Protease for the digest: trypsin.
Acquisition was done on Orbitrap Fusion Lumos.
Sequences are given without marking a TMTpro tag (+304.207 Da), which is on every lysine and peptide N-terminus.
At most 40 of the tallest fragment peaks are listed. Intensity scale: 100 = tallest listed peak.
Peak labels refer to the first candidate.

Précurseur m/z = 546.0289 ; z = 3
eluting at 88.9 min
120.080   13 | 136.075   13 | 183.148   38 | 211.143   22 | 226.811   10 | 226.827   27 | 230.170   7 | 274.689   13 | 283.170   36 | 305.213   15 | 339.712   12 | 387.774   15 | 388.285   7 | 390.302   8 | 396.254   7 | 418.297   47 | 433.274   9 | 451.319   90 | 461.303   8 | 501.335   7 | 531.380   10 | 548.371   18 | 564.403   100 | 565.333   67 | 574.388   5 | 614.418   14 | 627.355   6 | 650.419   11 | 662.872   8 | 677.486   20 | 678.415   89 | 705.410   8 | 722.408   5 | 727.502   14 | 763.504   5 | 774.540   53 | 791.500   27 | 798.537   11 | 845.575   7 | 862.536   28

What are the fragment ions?
183.148 (PI-CO internal) | 211.143 (PI internal) | 305.213 (tag ion) | 387.774 (y4 2+) | 390.302 (a1) | 418.297 (b1) | 451.319 (y1) | 501.335 (b2-CH4SO) | 564.403 (y2) | 565.333 (b2) | 614.418 (b3-CH4SO) | 650.419 (a3) | 677.486 (y3) | 678.415 (b3) | 727.502 (b4-CH4SO) | 763.504 (a4) | 774.540 (y4) | 791.500 (b4) | 798.537 (b5-CH4SO) | 845.575 (y5) | 862.536 (b5)

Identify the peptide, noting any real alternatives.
{"LM[Oxidation]LLAPIIK": "almost certain"}